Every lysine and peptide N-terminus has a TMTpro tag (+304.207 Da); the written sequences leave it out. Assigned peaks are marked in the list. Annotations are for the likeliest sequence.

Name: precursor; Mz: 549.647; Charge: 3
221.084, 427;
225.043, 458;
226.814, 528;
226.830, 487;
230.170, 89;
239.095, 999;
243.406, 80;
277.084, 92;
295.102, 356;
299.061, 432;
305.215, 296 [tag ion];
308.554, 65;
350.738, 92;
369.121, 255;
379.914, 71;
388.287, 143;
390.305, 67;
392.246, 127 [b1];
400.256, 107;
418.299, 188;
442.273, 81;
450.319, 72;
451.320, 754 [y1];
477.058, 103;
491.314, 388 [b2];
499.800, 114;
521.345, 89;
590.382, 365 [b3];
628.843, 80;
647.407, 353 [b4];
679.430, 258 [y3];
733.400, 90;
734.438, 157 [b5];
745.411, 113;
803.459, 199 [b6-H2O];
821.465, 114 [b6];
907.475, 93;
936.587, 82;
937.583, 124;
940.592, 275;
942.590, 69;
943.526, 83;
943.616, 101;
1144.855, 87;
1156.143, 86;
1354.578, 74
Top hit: SVVGSSM(+15.99)EVK
Conf.: 99%
Chemical formula: C58[13C]14H125N13[15N]4O23S
Monoisotopic mass: 1645.9206 Da
Backbone bonds with an ion: 8 of 9
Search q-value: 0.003
Protein: Deoxyribose-phosphate aldolase (deoC, Q6MGR8)
Organism: Bdellovibrio bacteriovorus

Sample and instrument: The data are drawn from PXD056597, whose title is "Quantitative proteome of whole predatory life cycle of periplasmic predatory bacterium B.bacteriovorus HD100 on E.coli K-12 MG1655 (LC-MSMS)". The biological material was derived from Bdellovibrio bacteriovorus HD100. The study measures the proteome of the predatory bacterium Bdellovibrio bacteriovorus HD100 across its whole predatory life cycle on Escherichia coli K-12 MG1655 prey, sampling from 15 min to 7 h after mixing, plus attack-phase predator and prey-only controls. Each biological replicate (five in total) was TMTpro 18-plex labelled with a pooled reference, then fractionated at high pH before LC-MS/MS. Conditions of this sample: strain: HD100 and K-12 MG1655; material: cell pellet; genotype: wild type; medium: Ca/HEPES buffer. The protease used was trypsin. MS used: Orbitrap Fusion Lumos.